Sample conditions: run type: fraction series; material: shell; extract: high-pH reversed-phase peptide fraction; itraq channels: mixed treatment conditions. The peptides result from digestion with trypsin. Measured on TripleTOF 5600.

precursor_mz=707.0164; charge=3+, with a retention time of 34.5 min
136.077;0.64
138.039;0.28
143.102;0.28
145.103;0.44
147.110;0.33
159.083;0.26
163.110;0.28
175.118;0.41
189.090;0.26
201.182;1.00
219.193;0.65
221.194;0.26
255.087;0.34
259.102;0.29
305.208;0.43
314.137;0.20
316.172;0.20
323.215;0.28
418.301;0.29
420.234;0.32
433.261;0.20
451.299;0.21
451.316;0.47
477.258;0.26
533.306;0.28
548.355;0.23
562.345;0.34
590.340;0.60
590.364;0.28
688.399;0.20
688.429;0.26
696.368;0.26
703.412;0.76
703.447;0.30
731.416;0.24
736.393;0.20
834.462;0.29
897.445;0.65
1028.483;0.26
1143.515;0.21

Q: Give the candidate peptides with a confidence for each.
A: (+304.21)-N(+0.98)GILMAADMGGSYGSTLR [very strong, 99%]

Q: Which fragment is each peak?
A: 897.445 (y9+); 136.077 (imm(Y)); 590.340 (b3+); 175.118 (y1+); 562.345 (a3+); 420.234 (b1+); 834.462 (b5+); 533.306 (y5+); 477.258 (b2+); 696.368 (y6+); 1028.483 (y10+); 1143.515 (y11+)

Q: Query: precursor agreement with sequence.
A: The calculated m/z comes out at 707.0204, for an error of -5.6 ppm.

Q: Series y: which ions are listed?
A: y1, y5, y6, y9, y10 and y11.